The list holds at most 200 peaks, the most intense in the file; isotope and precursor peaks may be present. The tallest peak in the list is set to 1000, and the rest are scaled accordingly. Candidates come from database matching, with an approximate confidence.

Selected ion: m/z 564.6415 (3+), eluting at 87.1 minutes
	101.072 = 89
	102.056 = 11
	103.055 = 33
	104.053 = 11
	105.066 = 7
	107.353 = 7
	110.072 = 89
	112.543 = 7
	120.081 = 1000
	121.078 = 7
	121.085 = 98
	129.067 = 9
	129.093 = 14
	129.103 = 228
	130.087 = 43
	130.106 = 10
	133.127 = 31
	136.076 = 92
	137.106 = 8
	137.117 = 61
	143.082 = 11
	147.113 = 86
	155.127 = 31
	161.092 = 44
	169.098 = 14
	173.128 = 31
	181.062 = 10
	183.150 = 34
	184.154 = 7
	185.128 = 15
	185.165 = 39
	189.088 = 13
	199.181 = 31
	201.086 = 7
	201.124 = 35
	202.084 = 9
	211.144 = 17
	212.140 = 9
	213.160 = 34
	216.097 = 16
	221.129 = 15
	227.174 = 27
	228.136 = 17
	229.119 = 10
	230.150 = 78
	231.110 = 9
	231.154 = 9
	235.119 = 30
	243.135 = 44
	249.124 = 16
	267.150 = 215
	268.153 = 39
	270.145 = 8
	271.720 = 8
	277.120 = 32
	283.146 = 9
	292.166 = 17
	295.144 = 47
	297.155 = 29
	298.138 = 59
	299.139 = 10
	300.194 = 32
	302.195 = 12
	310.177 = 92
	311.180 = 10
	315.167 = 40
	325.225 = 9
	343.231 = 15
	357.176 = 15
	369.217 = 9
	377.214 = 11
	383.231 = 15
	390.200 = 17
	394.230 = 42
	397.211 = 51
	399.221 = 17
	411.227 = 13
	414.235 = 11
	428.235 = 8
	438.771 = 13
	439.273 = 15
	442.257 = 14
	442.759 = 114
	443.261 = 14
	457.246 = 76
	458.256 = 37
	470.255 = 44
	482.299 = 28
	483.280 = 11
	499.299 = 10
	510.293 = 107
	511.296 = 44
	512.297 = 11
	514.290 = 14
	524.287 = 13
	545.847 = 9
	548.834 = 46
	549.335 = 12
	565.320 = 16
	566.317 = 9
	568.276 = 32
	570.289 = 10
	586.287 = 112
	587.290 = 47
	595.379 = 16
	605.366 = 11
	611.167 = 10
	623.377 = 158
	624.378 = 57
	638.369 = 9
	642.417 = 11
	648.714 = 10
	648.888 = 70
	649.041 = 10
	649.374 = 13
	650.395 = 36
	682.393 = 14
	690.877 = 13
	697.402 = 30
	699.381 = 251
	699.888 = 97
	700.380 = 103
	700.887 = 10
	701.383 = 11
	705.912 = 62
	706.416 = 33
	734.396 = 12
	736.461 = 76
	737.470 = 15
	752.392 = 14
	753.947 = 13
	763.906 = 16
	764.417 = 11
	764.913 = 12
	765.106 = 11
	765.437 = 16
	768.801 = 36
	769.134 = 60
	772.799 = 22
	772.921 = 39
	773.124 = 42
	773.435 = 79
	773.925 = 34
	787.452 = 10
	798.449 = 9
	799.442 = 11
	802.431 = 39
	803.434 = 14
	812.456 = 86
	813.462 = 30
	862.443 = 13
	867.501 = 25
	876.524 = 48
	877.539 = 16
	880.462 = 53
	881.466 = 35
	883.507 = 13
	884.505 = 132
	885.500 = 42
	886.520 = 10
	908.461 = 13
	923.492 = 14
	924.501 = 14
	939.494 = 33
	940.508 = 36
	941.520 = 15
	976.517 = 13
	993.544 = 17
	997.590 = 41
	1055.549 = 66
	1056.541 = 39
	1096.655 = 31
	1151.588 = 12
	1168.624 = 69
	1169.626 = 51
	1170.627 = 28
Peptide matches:
#1 FFTKLDQLIEFYK (0.99)
Formula: C84H122N16O21
Monoisotopic mass: 1690.8970 Da
Precursor error: +3.3 ppm
Precursor neutral mass: 1690.903 Da
Annotated peaks: 147.113 (y1); 310.177 (y2); 457.246 (y3); 586.287 (y4); 812.456 (y6); 940.508 (y7); 1055.549 (y8); 1168.624 (y9); 772.921 (y12++); 295.144 (b2); 524.287 (b4); 752.392 (b6); 880.462 (b7); 993.544 (b8); 129.103 (y1-H2O); 130.087 (y1-NH3); 292.166 (y2-H2O); 568.276 (y4-H2O); 923.492 (y7-NH3); 1151.588 (y9-NH3); 690.877 (y11-NH3++); 764.417 (y12-NH3++); 734.396 (b6-H2O); 862.443 (b7-H2O); 976.517 (b8-NH3); 267.150 (a2); 199.181 (int. LI-CO); 201.124 (int. LD-CO); 212.140 (int. TK-H2O); 221.129 (int. FT-CO); 227.174 (int. LI); 229.119 (int. LD); 230.150 (int. TK); 243.135 (int. IE); 249.124 (int. FT); 277.120 (int. EF); 325.225 (int. TKL-H2O); 343.231 (int. TKL); 357.176 (int. LDQ); 390.200 (int. IEF); 101.072 (Q immonium); 102.056 (E immonium); 120.081 (F immonium); 136.076 (Y immonium); 121.085 (F immonium isotope); 130.106 (y1-H2O isotope); 231.154 (int. TK isotope); 268.153 (a2 isotope); 311.180 (y2 isotope); 587.290 (y4 isotope); 764.913 (y12-NH3++ isotope); 813.462 (y6 isotope); 881.466 (b7 isotope); 924.501 (y7-NH3 isotope); 1169.626 (y9 isotope); 1170.627 (y9 2nd isotope)

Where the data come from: In terms of species, the sample is from Homo sapiens. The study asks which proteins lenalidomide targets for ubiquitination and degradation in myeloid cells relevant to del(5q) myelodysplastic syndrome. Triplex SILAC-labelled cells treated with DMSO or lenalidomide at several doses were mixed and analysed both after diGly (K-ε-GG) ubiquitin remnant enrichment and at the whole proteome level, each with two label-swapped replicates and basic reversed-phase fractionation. Recorded for this sample: extract: whole proteome; method: triplex SILAC (light/medium/heavy), basic reversed-phase fractionation, Q Exactive; silac mix: light DMSO, medium lenalidomide 1 uM, heavy lenalidomide 10 uM; fraction: 11. Digestion: trypsin. The technique used to fragment the peptides was HCD.